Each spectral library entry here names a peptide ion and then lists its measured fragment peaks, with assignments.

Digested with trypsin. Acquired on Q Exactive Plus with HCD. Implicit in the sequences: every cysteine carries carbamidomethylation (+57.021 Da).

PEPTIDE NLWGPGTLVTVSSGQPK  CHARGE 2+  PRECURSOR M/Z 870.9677
129.101 23 y1-H2O
159.092 100 W immonium
173.019 14
227.104 12
228.134 19 b2
244.166 30 y2
375.176 31
471.235 21 b4
538.352 15
603.309 32 y6
668.393 19
803.427 59 y8
902.491 48 y9
1012.007 16
1015.565 22
1265.317 18
1270.691 40 y13
1272.689 17
1327.723 43 y14
Conf.: 0.99